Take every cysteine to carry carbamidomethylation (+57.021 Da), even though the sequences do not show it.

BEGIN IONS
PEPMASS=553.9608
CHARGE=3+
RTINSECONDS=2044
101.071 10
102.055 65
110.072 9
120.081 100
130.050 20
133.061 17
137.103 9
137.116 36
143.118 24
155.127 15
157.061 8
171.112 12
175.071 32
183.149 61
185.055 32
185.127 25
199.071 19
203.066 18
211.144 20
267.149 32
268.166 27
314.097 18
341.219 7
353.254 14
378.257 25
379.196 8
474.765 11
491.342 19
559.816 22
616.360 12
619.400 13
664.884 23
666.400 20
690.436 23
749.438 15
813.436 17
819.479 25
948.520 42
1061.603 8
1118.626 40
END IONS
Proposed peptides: {"DSEPLGIEEAQIGK(+8)R(+10)": "99%"}
PTMs: a heavy SILAC label on K14 and a heavy SILAC label on R15 | Elemental formula: C57[13C]12H116N14[15N]6O26 | Matched intensity: 64% | Bonds covered: 12 of 14 | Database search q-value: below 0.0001 | Source protein: DNA-directed RNA polymerase I subunit RPA1 (POLR1A, O95602) | Species: Homo sapiens | Order not shown by the fragments: D1-S2, G13-K14
Assigned peaks:
y1 185.127
y3 378.257
y4 491.342
y5 619.400
y6 690.436
y7 819.479
y8 948.520
y8++ 474.765
y9 1061.603
y10 1118.626
y10++ 559.816
y11++ 616.360
y12++ 664.884
b2 203.066
b2-H2O 185.055
b3-H2O 314.097
a2 175.071
internal-LG-CO 143.118
internal-LG 171.112
internal-PL-CO 183.149
internal-PL 211.144
internal-PLG 268.166
Q immonium 101.071
E immonium 102.055

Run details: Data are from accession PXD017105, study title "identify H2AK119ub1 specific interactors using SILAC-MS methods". Biological source: Homo sapiens. Conditions of this sample: strain: HEK293T; material: nuclear extract pull-down; extract: mononucleosome pull-down, in-gel digest; bait: H2AK119ub1 mononucleosome and unmodified H2A mononucleosome mixed. Protease for the digest: trypsin. Fragmentation: HCD; instrument: Q Exactive.